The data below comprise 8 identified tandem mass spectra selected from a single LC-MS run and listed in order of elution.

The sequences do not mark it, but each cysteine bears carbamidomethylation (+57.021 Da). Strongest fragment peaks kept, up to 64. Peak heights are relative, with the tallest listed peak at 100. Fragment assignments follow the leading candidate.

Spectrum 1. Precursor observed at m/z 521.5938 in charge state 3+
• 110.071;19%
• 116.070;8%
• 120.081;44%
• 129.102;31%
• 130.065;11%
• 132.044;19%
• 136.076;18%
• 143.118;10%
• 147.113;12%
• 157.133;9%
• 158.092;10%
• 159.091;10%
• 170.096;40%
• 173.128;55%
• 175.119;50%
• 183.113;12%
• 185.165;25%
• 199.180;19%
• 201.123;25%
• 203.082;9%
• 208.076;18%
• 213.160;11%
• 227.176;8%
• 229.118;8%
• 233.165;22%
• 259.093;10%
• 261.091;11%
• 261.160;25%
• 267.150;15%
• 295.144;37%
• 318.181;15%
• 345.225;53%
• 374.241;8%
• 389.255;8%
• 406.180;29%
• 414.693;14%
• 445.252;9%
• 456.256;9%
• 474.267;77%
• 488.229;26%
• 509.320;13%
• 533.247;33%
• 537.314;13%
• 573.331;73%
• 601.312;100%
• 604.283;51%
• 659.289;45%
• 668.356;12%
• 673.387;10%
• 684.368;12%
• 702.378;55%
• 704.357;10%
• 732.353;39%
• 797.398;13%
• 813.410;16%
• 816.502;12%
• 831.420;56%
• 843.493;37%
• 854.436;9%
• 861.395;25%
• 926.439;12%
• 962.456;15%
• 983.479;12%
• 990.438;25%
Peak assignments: y1-NH3 158.092, internal-SI-CO 173.128, y1 175.119, internal-SI-H2O 183.113, internal-SI 201.123, internal-EV 229.118, internal-EE 259.093, internal-ME 261.091, y3 345.225, y4-H2O 456.256, y4 474.267, b4 488.229, b5-CH4SO 537.314, y5 573.331, b5 601.312, b6-CH4SO 668.356, y6-H2O 684.368, y6 702.378, a6 704.357, b6 732.353, b7-CH4SO 797.398, y7-H2O 813.410, y7 831.420, b7 861.395, b8-CH4SO 926.439, y8 962.456, b8 990.438
Rank 1: M(ox)RPSIMEEVEGLR, 99%

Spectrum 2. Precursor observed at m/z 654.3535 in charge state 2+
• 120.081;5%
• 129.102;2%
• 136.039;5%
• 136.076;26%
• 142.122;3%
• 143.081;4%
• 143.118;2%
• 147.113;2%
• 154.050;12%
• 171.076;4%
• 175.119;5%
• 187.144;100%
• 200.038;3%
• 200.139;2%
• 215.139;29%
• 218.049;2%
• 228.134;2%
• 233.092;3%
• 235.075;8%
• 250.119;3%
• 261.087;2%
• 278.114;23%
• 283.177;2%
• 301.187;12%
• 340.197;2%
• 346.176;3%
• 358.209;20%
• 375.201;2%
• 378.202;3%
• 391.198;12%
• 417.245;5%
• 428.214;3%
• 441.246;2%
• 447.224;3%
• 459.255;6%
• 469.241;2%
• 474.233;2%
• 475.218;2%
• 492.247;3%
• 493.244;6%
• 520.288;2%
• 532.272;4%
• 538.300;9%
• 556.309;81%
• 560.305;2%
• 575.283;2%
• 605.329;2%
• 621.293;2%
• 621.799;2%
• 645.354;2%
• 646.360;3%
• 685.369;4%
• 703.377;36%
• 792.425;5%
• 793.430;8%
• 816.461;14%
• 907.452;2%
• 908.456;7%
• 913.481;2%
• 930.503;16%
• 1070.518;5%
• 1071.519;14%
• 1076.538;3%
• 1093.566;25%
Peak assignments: immonium F 120.081, y1-H2O 129.102, immonium Y 136.076, y1 147.113, a2 187.144, internal-NL-CO 200.139, b2 215.139, internal-NL 228.134, internal-YN-CO 250.119, internal-YN 278.114, y3-H2O 283.177, y3 301.187, y4-H2O 340.197, internal-FPT 346.176, y4 358.209, internal-NLF 375.201, b3 378.202, internal-IYN 391.198, y5-H2O 441.246, y5 459.255, b4-H2O 474.233, b4-NH3 475.218, b4 492.247, y6-H2O 538.300, y6 556.309, b5 605.329, p-H2O++ 645.354, y7-H2O 685.369, y7 703.377, y8 816.461, y9-NH3 913.481, y9 930.503, y10-NH3 1076.538, y10 1093.566
Rank 1: TIYNLFPTGPGK, 99%
Looks chimeric with: SM(ox)YDFLDIER [z=2] - y1 175.119, b2 235.075, y3 417.245, y4 532.272, y6 792.425, y7 907.452, y8 1070.518

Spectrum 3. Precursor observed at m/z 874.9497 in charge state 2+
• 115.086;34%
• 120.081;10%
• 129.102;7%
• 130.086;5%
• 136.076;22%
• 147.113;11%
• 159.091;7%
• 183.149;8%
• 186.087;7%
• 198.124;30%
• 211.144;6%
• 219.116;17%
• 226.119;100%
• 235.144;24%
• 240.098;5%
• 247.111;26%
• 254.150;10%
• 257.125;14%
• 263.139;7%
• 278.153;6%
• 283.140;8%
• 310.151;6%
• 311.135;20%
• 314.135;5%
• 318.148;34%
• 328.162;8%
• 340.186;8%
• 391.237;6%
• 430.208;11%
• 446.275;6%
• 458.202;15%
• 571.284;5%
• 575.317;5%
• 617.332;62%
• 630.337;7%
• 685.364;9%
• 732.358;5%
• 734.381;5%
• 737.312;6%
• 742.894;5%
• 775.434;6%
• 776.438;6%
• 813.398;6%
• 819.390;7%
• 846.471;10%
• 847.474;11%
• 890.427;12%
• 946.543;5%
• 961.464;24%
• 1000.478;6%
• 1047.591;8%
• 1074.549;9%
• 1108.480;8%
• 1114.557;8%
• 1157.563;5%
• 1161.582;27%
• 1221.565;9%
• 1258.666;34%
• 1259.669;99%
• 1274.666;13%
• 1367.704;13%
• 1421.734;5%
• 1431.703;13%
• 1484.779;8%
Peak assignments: immonium F 120.081, y1-H2O 129.102, y1-NH3 130.086, y1 147.113, b2 186.087, b3-NH3 240.098, b3 257.125, y2 278.153, b4-H2O 310.151, b4-NH3 311.135, b4 328.162, internal-PEL 340.186, y3 391.237, b5-NH3 458.202, b6-NH3 571.284, y5 617.332, y6 732.358, y7 819.390, y8 890.427, y9 961.464, y10 1074.549, b12-H2O 1114.557, y11 1161.582, y12 1274.666, y13 1421.734
Rank 1: QGAAFLSIAASDPELMK, 99%
Looks chimeric with: M(ox)VAPIIEELADEM(ox)AGK [z=2] - b2 247.111, b3 318.148, y7 737.312, y10 1108.480, y11 1221.565, y13 1431.703

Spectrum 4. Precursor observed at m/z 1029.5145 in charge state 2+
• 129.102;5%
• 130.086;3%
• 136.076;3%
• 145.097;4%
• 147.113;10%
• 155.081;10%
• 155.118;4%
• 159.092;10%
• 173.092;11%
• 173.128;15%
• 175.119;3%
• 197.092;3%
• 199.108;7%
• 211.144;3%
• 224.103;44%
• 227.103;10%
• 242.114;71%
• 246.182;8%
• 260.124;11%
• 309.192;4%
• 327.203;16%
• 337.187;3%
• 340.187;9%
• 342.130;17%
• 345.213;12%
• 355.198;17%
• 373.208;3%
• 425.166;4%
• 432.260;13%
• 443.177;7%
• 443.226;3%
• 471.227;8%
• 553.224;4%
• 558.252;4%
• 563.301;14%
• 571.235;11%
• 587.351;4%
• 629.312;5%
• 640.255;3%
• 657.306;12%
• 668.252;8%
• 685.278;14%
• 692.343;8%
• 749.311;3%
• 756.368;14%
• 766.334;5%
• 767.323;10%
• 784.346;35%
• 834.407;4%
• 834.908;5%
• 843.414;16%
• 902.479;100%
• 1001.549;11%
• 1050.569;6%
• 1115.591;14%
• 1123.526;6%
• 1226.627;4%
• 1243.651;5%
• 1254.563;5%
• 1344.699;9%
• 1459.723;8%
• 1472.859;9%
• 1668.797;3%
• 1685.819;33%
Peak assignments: y1-H2O 129.102, y1-NH3 130.086, a2 145.097, y1 147.113, b2-H2O 155.081, immonium W 159.092, b2 173.092, internal-PE-CO 199.108, internal-IP 211.144, internal-PE 227.103, b3-H2O 242.114, y2 246.182, b3 260.124, internal-IPE 340.187, internal-PED 342.130, a4 345.213, b4-H2O 355.198, b4 373.208, y3 432.260, internal-PEDT 443.177, internal-TQNV 443.226, internal-PLEM 471.227, y4 563.301, internal-PEDTQ 571.235, internal-PLEMW 657.306, internal-PEDTQN 685.278, y5 692.343, y14-H2O++ 834.407, y14-NH3++ 834.908, y14++ 843.414, y7 902.479, y8 1001.549, y9 1115.591, y10-NH3 1226.627, y10 1243.651, y11 1344.699, y12 1459.723, y14-NH3 1668.797, y14 1685.819
Rank 1: ATSIPEDTQNVPLEMWVK, 99%

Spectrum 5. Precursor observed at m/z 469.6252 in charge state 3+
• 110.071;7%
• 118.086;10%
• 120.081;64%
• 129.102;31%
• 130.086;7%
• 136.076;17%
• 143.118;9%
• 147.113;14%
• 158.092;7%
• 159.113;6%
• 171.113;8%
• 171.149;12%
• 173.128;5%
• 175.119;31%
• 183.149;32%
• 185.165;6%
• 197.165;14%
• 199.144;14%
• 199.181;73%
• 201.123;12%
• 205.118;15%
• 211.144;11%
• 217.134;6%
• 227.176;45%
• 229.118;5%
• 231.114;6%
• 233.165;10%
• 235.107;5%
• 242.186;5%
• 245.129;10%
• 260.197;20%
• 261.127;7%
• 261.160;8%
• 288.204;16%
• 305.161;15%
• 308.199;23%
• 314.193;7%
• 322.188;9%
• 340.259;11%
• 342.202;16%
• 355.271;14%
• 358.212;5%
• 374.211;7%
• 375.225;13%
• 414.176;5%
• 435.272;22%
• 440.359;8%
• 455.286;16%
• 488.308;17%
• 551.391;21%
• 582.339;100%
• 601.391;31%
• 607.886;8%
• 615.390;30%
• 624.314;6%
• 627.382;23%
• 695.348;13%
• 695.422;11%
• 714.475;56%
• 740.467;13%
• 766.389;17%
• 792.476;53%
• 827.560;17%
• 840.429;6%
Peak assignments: immonium F 120.081, y1-NH3 158.092, y1 175.119, b2 242.186, y2-NH3 305.161, b5++ 308.199, y2 322.188, internal-III 340.259, b3 355.271, internal-PLF 358.212, internal-IIM(ox) 374.211, y3 435.272, b5-CH4SO 551.391, y4 582.339, b5 615.390, y5 695.422, y6 792.476
Rank 1: KIIIM(ox)PLFLFR, 99%

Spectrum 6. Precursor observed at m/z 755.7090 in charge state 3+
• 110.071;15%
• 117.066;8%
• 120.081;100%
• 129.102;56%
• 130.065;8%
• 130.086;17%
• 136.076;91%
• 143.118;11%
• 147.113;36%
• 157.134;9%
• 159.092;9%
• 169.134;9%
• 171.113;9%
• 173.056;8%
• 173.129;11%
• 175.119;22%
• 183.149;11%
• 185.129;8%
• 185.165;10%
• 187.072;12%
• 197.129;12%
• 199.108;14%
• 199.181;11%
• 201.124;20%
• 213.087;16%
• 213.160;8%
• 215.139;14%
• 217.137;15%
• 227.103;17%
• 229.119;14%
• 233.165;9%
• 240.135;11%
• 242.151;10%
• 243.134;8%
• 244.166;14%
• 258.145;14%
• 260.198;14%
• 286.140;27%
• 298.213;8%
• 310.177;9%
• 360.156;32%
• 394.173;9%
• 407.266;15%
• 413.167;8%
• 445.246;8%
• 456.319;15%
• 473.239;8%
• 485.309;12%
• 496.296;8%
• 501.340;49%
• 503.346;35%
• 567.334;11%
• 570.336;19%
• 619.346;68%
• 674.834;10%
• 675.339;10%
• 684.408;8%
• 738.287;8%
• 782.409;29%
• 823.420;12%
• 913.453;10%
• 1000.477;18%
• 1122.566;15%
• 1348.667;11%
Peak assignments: immonium F 120.081, y1-H2O 129.102, y1-NH3 130.086, immonium Y 136.076, y1 147.113, immonium W 159.092, y2 244.166, internal-TSP 286.140, internal-PEGE 413.167, y12++ 674.834, y12++ M+1 675.339, y7 823.420, y10 1122.566, y12 1348.667
Rank 1: ENQWVFLPEGEIDIYTSPK, 90%

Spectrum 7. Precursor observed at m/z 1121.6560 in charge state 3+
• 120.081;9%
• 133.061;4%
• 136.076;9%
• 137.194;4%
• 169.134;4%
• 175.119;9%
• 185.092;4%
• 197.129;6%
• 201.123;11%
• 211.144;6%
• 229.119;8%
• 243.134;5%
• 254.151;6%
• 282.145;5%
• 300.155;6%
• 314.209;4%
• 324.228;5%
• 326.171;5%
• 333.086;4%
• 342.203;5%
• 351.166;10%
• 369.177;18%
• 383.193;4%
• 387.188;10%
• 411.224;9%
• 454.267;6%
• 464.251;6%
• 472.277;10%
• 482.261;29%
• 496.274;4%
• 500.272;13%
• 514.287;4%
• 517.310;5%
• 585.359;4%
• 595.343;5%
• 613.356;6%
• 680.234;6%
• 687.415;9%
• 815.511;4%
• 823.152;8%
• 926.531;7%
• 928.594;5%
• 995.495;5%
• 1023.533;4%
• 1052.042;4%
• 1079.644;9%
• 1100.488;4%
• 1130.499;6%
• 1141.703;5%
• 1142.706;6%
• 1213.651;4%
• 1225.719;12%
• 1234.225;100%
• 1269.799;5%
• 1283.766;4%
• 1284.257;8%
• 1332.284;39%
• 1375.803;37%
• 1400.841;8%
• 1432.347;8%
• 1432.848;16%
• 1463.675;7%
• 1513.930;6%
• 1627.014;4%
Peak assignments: internal-PV-CO 169.134, y1 175.119, internal-SP 185.092, internal-PV 197.129, a2 201.123, b2 229.119, internal-VPG 254.151, b3-H2O 282.145, b3 300.155, internal-SLI 314.209, b4-H2O 369.177, b4 387.188, a5 472.277, b5-H2O 482.261, b5 500.272, y4 517.310, a6 585.359, b6-H2O 595.343, b6 613.356, y6 687.415, y7 815.511, y8 928.594, y10 1141.703, y10 M+1 1142.706, y24-NH3++ 1225.719, y24++ 1234.225, y11 1269.799, y25++ 1283.766, y25++ M+1 1284.257, y26++ 1332.284, y27++ 1375.803, y12 1400.841, y28++ 1432.347, y28++ M+1 1432.848, y13 1513.930, y14 1627.014
Rank 1: EVASLISPVPGGVGSLTTALIMKNVLKGITLQR, 99%

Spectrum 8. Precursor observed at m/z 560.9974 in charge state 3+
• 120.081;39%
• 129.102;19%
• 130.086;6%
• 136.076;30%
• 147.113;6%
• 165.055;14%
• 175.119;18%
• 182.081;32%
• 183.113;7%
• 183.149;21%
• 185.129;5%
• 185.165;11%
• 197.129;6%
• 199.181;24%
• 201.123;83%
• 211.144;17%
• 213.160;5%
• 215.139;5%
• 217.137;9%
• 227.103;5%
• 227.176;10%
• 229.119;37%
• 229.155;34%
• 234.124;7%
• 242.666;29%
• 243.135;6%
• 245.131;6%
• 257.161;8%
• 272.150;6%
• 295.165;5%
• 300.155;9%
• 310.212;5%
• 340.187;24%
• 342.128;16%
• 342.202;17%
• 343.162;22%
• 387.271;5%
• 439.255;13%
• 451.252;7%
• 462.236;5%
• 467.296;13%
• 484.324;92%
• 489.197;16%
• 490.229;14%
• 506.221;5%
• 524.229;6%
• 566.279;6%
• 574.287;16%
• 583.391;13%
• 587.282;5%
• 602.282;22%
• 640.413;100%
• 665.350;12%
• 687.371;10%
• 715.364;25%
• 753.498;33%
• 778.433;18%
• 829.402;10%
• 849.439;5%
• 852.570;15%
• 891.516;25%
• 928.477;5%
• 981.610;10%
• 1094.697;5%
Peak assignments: immonium F 120.081, y1 175.119, internal-PI-CO 183.149, internal-VI-CO 185.165, internal-VP 197.129, a2 201.123, internal-PI 211.144, internal-VI 213.160, internal-IE-CO 215.139, b2 229.119, y4++ 242.666, internal-IE 243.135, internal-FP 245.131, y2-NH3 257.161, internal-VPI 310.212, internal-PIE 340.187, internal-IEV 342.202, b3 343.162, y3 387.271, internal-PIEV 439.255, a4 462.236, y4-NH3 467.296, y4 484.324, b4 490.229, y5 583.391, b5 587.282, y6 640.413, y7 753.498, b7 829.402, y8 852.570, b8 928.477, y9 981.610, y10 1094.697
Rank 1: DLNFPIEVIGVPIVR, 90%

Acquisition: Protein cleavage by trypsin. The measurements used Orbitrap Exploris 480 as the mass spectrometer and HCD for fragmentation.